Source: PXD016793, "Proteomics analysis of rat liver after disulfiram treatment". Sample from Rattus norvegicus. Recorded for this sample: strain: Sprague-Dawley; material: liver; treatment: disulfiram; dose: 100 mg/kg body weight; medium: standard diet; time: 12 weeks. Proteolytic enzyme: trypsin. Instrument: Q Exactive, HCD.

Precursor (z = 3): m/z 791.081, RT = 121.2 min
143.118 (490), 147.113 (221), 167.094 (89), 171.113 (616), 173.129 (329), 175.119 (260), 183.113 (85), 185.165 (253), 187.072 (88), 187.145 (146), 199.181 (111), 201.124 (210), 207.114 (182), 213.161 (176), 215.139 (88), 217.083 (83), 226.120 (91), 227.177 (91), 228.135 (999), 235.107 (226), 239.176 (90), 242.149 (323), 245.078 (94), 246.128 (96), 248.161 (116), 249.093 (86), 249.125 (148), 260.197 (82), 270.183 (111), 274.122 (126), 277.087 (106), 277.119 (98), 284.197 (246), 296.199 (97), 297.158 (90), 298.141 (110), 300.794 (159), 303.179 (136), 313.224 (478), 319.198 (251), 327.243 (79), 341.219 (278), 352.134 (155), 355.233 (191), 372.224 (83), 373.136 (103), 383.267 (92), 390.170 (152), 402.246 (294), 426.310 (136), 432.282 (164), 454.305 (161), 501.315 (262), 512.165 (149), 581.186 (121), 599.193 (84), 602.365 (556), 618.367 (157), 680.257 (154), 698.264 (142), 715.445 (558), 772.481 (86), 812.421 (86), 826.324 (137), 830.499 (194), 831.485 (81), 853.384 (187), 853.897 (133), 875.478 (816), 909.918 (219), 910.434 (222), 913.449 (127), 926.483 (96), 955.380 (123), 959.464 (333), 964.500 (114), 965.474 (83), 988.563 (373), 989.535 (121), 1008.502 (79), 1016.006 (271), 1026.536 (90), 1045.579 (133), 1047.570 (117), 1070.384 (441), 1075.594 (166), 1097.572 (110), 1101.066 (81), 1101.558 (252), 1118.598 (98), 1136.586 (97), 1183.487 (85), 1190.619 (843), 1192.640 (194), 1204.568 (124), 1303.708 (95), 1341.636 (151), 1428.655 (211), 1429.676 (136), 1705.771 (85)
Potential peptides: {"VAGLLVLNYSHDYNH[+57.0215]WLATK": 0.75}
Fragment assignments: 143.118: a2, 147.113: y1, 171.113: b2, 228.135: b3, 242.149: internal AGL, 248.161: y2, 284.197: internal GLL, 313.224: a4, 319.198: y3, 341.219: b4, 355.233: internal AGLL, 383.267: internal GLLV, 426.310: a5, 432.282: y4, 454.305: b5, 618.367: y5, 853.384: y13++, 909.918: y14++, 926.483: y7, 959.464: y15++, 1016.006: y16++, 1101.066: y18++, 1136.586: y19++, 1204.568: y9, 1341.636: y10, 1428.655: y11, 1705.771: y13